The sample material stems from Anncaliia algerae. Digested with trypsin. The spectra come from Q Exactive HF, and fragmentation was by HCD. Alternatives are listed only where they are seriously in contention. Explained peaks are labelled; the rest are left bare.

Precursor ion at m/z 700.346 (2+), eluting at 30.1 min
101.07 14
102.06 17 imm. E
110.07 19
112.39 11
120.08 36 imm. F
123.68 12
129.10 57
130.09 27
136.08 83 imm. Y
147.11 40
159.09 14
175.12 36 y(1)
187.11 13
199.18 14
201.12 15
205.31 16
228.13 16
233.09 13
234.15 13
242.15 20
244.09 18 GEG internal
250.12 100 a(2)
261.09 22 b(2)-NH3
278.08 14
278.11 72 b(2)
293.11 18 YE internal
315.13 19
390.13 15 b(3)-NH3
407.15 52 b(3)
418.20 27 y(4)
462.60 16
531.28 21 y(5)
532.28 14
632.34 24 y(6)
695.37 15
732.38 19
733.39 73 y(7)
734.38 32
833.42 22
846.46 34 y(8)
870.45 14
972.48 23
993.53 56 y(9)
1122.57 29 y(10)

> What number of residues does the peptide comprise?
The peptide has 12 residues.

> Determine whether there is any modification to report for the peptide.
No reportable modification.

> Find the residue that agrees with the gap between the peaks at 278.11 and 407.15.
Gap 129.04: glutamate (E), residue mass 129.04.

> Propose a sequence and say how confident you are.
NYEFITTIGEGR, 99%

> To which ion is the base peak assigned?
The identity of the m/z 250.12 peak is a(2): the first 2 residues (NY), charge 1+, minus CO.

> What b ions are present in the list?
b2 and b3.